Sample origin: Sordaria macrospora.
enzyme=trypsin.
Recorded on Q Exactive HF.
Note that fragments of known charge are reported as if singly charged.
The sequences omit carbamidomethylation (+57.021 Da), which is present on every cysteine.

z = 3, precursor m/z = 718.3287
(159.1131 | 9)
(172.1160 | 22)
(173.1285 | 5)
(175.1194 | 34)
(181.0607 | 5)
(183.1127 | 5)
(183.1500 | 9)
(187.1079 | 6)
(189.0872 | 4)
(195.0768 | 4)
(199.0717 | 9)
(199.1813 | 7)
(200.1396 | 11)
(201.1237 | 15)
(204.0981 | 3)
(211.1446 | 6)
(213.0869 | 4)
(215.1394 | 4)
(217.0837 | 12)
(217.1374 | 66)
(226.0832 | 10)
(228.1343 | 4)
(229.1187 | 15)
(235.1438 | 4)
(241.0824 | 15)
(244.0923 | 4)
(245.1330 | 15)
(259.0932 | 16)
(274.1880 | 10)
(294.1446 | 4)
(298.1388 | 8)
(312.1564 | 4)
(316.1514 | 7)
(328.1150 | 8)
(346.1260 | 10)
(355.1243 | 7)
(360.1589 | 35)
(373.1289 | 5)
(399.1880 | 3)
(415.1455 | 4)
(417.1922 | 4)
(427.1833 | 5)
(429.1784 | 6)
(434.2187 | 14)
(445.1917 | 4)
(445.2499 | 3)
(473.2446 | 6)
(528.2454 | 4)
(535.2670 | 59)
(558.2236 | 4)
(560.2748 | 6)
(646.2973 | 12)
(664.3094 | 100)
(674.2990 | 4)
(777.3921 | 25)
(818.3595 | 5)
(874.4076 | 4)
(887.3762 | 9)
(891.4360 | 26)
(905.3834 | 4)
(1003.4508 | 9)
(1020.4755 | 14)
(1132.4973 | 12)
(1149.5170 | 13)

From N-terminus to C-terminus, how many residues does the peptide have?
It has 18 residues.

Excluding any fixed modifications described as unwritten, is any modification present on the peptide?
Nope.

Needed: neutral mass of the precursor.
Take the m/z, subtract 1.00728, multiply what remains by 3, and you get 2151.964 Da.

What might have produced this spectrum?
MIDLSEESVEENIETCVR
Confidence in the match: very high, 99%
Other possibilities: none found

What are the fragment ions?
159.1131	int SV-CO
173.1285	int LS-CO
175.1194	y1
183.1127	int LS-H2O
187.1079	int SV
189.0872	int SE-CO
199.0717	int SE-H2O
200.1396	int NI-CO
201.1237	int LS
217.0837	int SE
217.1374	a2
226.0832	int EN-H2O
228.1343	int NI
229.1187	int ID
241.0824	int EE-H2O
244.0923	int EN
245.1330	b2
259.0932	int EE
274.1880	y2
298.1388	int DLS-H2O
316.1514	int DLS
328.1150	int SEE-H2O
346.1260	int SEE
360.1589	b3
417.1922	y3-NH3
434.2187	y3
445.1917	int DLSE
445.2499	a4
473.2446	b4
535.2670	y4
560.2748	b5
646.2973	y5-H2O
664.3094	y5
777.3921	y6
818.3595	b7
874.4076	y7-NH3
887.3762	b8-H2O
891.4360	y7
905.3834	b8
1003.4508	y8-NH3
1020.4755	y8
1132.4973	y9-NH3
1149.5170	y9

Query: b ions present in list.
b2, b3, b4, b5, b7 and b8.

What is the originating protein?
Fructose-bisphosphate aldolase (SMACR_08213, A0A8S8ZDL3), residues 145 to 162.

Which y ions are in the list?
y1, y2, y3, y4, y5, y6, y7, y8 and y9.